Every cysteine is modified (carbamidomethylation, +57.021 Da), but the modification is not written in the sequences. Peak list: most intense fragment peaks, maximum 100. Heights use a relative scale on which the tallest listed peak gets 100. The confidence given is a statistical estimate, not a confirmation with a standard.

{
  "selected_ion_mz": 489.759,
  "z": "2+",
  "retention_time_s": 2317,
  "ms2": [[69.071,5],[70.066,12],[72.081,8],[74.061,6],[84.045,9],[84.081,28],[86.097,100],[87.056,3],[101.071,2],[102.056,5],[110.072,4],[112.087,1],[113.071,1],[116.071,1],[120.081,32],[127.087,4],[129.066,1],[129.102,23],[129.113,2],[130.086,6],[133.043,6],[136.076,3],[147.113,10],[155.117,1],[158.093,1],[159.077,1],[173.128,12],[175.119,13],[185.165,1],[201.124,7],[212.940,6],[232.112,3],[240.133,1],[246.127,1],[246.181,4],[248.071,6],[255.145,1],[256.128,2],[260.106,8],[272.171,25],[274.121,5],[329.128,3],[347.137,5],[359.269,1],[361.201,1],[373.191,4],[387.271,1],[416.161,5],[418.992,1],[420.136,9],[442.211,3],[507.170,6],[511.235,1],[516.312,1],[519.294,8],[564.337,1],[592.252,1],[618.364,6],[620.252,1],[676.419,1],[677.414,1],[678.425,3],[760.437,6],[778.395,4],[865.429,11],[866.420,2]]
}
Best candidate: ISCVCIVK [firm]
Mods: only the fixed ones
Intensity explained: 58%
Bond coverage: 7 of 7
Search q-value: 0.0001
Residues the ladder does not order: none
Ion assignments: 147.113 -> y1+ +K, 246.181 -> y2+ +V, 359.269 -> y3+ +I, 519.294 -> y4+ +C, 618.364 -> y5+ +V, 778.395 -> y6+ +C, 865.429 -> y7+ +S, 201.124 -> b2+ +IS, 620.252 -> b5+ +CVC, 129.102 -> y1-H2O+, 130.086 -> y1-NH3+, 442.211 -> b4-H2O+, 173.128 -> a2+, 329.128 -> internal SCV-H2O, 347.137 -> internal SCV, 373.191 -> internal VCI, 420.136 -> internal CVC, 507.170 -> internal SCVC, 72.081 -> Imm-V, 84.081 -> Imm-K-NH3, 86.097 -> Imm-L/I, 133.043 -> Imm-C(cam)

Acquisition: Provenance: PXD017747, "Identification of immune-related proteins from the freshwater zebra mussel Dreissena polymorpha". Origin (species): Dreissena polymorpha. Digestion: trypsin. Spectra from Q Exactive HF.